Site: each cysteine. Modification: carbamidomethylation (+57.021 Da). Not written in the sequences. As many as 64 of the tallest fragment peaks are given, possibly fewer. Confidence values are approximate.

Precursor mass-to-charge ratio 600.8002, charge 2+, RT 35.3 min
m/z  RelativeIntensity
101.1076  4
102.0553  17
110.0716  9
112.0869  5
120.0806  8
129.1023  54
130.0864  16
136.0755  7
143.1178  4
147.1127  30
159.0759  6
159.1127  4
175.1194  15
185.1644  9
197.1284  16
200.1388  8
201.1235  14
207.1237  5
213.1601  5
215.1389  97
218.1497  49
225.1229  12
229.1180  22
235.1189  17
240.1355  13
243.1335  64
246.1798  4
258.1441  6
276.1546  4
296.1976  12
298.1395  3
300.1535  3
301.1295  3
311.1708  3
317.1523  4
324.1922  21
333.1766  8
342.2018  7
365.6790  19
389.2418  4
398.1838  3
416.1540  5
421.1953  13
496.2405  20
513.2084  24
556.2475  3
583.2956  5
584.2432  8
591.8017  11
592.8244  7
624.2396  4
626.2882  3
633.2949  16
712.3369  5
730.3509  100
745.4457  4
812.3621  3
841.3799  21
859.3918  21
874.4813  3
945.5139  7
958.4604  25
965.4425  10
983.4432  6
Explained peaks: y1 at 147.1127; y2 at 218.1497; y3 at 333.1766; y4 at 496.2405; y5 at 633.2949; y5 2+ at 317.1523; y6 at 730.3509; y6 2+ at 365.6790; y7 at 859.3918; y8 at 958.4604; b2 at 243.1335; b3 at 342.2018; b8 at 983.4432; y1-H2O at 129.1023; y1-NH3 at 130.0864; y2-H2O at 200.1388; y2-NH3 at 201.1235; y6-H2O at 712.3369; y7-H2O at 841.3799; y7-H2O 2+ at 421.1953; b2-H2O at 225.1229; b3-H2O at 324.1922; b8-H2O at 965.4425; a1 at 102.0553; a2 at 215.1389; int(LV-CO) at 185.1644; int(PH-CO) at 207.1237; int(LV) at 213.1601; int(VE) at 229.1180; int(PH) at 235.1189; int(HY) at 301.1295; int(PHY) at 398.1838; int(HYD) at 416.1540; int(PHYD) at 513.2084; int(PHYDA) at 584.2432; imm K at 101.1076; imm H at 110.0716; imm Y at 136.0755
Best hit: ELVEPHYDAK
P(correct): 99%
Monoisotopic mass: 1199.5823 Da
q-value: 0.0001
From protein: Uncharacterized protein (AXG93_167s1370, A0A176WQQ4)
Protein's organism: Marchantia polymorpha
Measured neutral mass: 1199.586 Da

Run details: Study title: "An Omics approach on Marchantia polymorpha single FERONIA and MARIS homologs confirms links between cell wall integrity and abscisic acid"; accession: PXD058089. Species: Marchantia polymorpha. Recorded for this sample: run type: fraction series; material: thallus with rhizoids; pooled conditions: Tak-1, Tak-2, Mpfer-1, Mpmri-1; extract: strong cation exchange fractionation; fraction: SCX fraction 7. The enzyme used for digestion was trypsin. The spectra come from Q Exactive Plus, and fragmentation was by HCD.